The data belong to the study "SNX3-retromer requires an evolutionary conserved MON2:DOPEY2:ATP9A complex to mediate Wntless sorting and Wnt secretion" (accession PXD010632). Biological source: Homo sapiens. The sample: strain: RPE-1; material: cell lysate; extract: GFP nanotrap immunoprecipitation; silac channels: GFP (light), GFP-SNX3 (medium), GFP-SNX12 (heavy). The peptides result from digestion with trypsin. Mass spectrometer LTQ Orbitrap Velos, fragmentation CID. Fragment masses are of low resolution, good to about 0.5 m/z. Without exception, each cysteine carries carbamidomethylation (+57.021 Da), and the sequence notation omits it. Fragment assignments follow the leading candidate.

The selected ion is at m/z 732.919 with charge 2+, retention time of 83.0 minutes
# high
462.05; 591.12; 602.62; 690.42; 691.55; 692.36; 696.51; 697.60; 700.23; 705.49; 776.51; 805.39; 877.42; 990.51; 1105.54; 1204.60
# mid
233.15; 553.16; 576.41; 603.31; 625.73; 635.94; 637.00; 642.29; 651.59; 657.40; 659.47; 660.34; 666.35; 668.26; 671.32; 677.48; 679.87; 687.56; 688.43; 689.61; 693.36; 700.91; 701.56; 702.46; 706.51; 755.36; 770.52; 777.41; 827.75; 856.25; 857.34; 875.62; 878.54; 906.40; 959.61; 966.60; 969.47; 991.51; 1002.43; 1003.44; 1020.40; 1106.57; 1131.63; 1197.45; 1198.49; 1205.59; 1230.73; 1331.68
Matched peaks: 776.51 is y6, 877.42 is y7, 990.51 is y8, 1105.54 is y9, 553.16 is y9++, 1204.60 is y10, 602.62 is y10++, 659.47 is y11++, 660.34 is y5-NH3, 671.32 is b6-H2O, 233.15 is a2, 777.41 is y6 13C, 878.54 is y7 13C, 991.51 is y8 13C, 1106.57 is y9 13C, 1205.59 is y10 13C
Interpretation: FIVDLTVQEK[+8.0142]EK[+8.0142]
Conf.: 99%
Modifications: a heavy SILAC label on K10 and a heavy SILAC label on K12
Elemental formula: C54[13C]12H109N11[15N]4O21
Neutral mass: 1463.823 Da
Order taken from the database: V7-K12